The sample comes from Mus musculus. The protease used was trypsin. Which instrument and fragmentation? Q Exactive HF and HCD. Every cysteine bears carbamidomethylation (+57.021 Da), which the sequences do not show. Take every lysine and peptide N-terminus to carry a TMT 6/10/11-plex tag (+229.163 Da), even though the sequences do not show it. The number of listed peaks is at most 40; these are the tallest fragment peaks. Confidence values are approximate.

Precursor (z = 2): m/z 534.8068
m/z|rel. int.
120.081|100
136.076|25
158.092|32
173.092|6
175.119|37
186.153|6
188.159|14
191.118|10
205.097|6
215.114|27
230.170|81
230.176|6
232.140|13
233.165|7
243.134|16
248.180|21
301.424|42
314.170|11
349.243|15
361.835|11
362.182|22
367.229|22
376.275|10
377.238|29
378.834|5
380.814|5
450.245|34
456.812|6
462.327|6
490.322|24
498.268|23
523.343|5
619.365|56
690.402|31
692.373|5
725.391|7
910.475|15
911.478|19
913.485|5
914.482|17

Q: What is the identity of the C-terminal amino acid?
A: R (arginine).

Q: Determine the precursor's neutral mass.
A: That works out to 1067.599 Da: (m/z − 1.00728) × 2.

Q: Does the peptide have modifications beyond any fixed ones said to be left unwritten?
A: None to report.

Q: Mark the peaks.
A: 175.119 [y1 +R], 232.140 [y2 +G], 450.245 [y4 +AF], 692.373 [y6 +LE], 377.238 [b1 +F], 490.322 [b2 +L], 619.365 [b3 +E], 690.402 [b4 +A], 158.092 [y1-NH3], 215.114 [y2-NH3], 362.182 [y3-NH3], 349.243 [a1], 462.327 [a2], 205.097 [internal-FG], 243.134 [internal-LE], 314.170 [internal-LEA], 120.081 [imm F], 230.170 [cleaved tag]

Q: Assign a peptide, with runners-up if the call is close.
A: FLEAFGR
P(correct): 99%

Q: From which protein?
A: Serine/threonine-protein kinase Kist (Uhmk1, P97343), residues 15 to 21.

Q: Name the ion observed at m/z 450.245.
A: The annotation at m/z 450.245 is y4, which stands for the last 4 residues (AFGR), charge 1+.